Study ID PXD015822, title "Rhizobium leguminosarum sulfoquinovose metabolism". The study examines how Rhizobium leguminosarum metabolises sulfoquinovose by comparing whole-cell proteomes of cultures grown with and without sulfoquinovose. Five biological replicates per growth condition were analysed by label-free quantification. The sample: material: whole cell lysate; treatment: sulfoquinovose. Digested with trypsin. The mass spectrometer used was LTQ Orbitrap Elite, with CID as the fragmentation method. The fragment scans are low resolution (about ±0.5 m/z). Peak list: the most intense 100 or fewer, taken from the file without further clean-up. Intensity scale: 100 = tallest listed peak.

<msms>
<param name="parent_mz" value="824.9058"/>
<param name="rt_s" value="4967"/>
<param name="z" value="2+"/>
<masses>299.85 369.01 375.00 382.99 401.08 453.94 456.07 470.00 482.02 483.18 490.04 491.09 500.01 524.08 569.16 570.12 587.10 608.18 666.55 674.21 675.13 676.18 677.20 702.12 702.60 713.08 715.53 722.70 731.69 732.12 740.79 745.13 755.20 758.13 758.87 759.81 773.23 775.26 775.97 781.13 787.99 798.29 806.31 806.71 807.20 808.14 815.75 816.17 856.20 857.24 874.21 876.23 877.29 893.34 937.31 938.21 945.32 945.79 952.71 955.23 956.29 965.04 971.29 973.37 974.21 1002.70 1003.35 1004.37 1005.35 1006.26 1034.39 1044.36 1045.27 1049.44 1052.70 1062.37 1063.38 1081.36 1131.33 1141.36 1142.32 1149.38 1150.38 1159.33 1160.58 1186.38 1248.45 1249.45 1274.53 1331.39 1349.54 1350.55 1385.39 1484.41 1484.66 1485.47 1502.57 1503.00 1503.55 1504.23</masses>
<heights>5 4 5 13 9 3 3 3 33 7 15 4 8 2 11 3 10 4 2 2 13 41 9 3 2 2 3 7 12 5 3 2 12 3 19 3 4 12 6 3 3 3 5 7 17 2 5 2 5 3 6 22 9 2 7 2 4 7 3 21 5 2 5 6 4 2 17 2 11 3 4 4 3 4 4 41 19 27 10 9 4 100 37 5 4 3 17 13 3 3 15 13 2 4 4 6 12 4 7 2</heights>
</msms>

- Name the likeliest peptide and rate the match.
  DALTVSGETVWDEVK (confidence 99%)

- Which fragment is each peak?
    375.00 y3
  490.04 y4
  676.18 y5
  775.26 y6
  876.23 y7
  1005.35 y8
  1062.37 y9
  1149.38 y10
  1248.45 y11
  1349.54 y12
  675.13 y12^2+
  731.69 y13^2+
  401.08 b4
  500.01 b5
  587.10 b6
  773.23 b8
  874.21 b9
  973.37 b10
  1274.53 b12
  1502.57 b14
  1044.36 y9-H2O
  382.99 b4-H2O
  482.02 b5-H2O
  569.16 b6-H2O
  755.20 b8-H2O
  856.20 b9-H2O
  1141.36 b11-H2O
  1385.39 b13-H2O
  1484.66 b14-H2O
  945.32 a10
  483.18 b5-H2O iso1
  491.09 y4 iso1
  570.12 b6-H2O iso1
  677.20 y5 iso1
  857.24 b9-H2O iso1
  877.29 y7 iso1
  974.21 b10 iso1
  1006.26 y8 iso1
  1063.38 y9 iso1
  1142.32 b11-H2O iso1
  1150.38 y10 iso1
  1249.45 y11 iso1
  1350.55 y12 iso1